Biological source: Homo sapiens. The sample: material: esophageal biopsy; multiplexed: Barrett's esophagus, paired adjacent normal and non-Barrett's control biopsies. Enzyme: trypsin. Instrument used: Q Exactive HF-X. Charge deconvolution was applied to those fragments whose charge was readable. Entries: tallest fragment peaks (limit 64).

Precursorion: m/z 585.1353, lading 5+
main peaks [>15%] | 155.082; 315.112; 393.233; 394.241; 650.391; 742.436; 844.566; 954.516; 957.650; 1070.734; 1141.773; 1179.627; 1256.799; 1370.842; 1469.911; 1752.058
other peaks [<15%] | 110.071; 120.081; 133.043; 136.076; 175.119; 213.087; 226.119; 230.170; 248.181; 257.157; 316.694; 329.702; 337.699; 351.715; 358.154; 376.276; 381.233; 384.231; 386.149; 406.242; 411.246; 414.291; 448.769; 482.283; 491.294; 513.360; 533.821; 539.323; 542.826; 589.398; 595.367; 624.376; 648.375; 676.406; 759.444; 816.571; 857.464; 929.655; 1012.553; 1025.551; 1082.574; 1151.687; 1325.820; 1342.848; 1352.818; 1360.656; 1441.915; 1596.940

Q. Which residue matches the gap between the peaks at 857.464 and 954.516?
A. Difference 97.052, in line with proline (P) (residue mass 97.053).

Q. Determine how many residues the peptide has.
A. Peptide length = 23 residues.

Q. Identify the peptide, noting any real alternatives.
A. [+229.1629]-K[+229.1629]GTVLLADNVIC[+57.0215]PGAPDFLAHVR
Confidence: very high, 99%
Other contenders: none found

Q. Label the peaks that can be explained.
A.
imm H 110.07
imm F 120.08
imm C(cam) 133.04
internal PG 155.08
y1 175.12
internal PD 213.09
internal PGA 226.12
tag ion 230.17
internal C[+57.0215]PG 315.11
internal C[+57.0215]PGA 386.15
y3-H2O 393.23
y3 411.25
y4 482.28
y5 595.37
y6 742.44
a4 816.57
b4 844.57
y7 857.46
a5 929.66
y8 954.52
b5 957.65
y9 1025.55
b6 1070.73
y10 1082.57
b7 1141.77
y11 1179.63
b8 1256.80
a9 1342.85
b9 1370.84
a10 1441.92
b10 1469.91

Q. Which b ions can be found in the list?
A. b4, b5, b6, b7, b8, b9 and b10.